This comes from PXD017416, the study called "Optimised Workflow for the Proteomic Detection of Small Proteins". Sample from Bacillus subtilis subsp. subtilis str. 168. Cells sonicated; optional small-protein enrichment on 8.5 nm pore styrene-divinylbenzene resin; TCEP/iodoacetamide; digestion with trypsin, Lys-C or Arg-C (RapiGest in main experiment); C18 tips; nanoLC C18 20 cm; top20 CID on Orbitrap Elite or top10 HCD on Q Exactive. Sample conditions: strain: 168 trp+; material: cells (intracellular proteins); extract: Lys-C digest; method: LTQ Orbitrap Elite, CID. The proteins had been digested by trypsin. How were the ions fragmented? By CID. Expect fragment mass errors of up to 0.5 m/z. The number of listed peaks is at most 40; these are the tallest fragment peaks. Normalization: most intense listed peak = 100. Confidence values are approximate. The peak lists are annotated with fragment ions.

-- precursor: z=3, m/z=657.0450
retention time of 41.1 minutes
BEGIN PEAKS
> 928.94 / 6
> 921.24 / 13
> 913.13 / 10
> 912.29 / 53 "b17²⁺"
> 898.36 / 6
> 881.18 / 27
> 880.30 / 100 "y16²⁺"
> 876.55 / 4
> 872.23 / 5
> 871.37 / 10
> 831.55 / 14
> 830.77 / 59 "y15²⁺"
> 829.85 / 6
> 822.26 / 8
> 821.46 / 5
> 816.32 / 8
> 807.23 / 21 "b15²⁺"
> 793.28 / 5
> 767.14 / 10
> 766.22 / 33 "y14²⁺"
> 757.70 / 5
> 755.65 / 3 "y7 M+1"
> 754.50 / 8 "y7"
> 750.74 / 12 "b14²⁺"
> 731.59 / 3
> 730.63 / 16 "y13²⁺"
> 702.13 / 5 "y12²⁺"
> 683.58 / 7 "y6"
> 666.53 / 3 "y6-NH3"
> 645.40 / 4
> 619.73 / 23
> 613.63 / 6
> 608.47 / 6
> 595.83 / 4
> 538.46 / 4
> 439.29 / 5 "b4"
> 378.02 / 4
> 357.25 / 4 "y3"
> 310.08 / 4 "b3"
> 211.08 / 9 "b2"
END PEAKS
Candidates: {"[Delta:H(2)C(2)]-LAVEAGRLSYEAGRIPLK": "80%", "anything else": "20%"}
Neutral mass: 1968.113 Da